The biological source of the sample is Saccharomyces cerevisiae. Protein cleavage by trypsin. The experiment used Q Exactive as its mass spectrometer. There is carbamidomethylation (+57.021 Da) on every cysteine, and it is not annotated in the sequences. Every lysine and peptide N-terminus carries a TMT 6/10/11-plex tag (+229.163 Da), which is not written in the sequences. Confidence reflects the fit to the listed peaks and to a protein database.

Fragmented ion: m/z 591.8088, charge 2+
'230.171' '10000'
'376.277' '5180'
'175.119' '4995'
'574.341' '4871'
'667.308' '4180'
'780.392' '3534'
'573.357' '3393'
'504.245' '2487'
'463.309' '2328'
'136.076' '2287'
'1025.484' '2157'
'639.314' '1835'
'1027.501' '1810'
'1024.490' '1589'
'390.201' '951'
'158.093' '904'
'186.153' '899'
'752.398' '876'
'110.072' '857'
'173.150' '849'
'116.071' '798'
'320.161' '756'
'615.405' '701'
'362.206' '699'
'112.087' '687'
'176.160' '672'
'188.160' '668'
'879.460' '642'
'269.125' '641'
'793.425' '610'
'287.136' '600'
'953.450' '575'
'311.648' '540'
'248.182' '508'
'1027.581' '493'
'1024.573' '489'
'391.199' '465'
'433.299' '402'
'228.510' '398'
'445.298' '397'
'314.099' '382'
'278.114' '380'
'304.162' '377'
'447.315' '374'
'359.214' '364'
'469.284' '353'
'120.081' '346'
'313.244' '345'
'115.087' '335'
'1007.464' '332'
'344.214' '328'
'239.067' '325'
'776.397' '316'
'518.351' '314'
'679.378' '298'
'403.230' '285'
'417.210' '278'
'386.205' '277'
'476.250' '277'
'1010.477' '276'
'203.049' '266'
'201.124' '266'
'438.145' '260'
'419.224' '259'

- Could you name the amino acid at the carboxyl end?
  It is arginine (R).

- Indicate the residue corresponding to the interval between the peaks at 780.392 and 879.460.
  A difference of 99.068 is observed; it matches valine (V), residue mass 99.068.

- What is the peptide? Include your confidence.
  1. CNYLVER: 99%

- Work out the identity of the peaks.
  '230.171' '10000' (cleaved tag)
'376.277' '5180' (n/a)
'175.119' '4995' (y1)
'574.341' '4871' (n/a)
'667.308' '4180' (b3)
'780.392' '3534' (b4)
'573.357' '3393' (n/a)
'504.245' '2487' (b2)
'463.309' '2328' (n/a)
'136.076' '2287' (Imm-Y)
'1025.484' '2157' (n/a)
'639.314' '1835' (a3)
'1027.501' '1810' (n/a)
'1024.490' '1589' (n/a)
'390.201' '951' (b1)
'158.093' '904' (y1-17)
'186.153' '899' (n/a)
'752.398' '876' (a4)
'110.072' '857' (n/a)
'173.150' '849' (n/a)
'116.071' '798' (n/a)
'320.161' '756' (n/a)
'615.405' '701' (n/a)
'362.206' '699' (a1)
'112.087' '687' (Imm-R-17)
'176.160' '672' (n/a)
'188.160' '668' (n/a)
'879.460' '642' (b5)
'269.125' '641' (n/a)
'793.425' '610' (y6)
'287.136' '600' (y2-17)
'953.450' '575' (n/a)
'311.648' '540' (n/a)
'248.182' '508' (n/a)
'1027.581' '493' (n/a)
'1024.573' '489' (n/a)
'391.199' '465' (NYL internal)
'433.299' '402' (n/a)
'228.510' '398' (n/a)
'445.298' '397' (n/a)
'314.099' '382' (n/a)
'278.114' '380' (n/a)
'304.162' '377' (y2)
'447.315' '374' (n/a)
'359.214' '364' (n/a)
'469.284' '353' (n/a)
'120.081' '346' (n/a)
'313.244' '345' (n/a)
'115.087' '335' (n/a)
'1007.464' '332' (n/a)
'344.214' '328' (n/a)
'239.067' '325' (n/a)
'776.397' '316' (y6-17)
'518.351' '314' (n/a)
'679.378' '298' (y5)
'403.230' '285' (y3)
'417.210' '278' (n/a)
'386.205' '277' (y3-17)
'476.250' '277' (a2)
'1010.477' '276' (n/a)
'203.049' '266' (n/a)
'201.124' '266' (n/a)
'438.145' '260' (n/a)
'419.224' '259' (n/a)

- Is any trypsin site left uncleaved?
  It has none.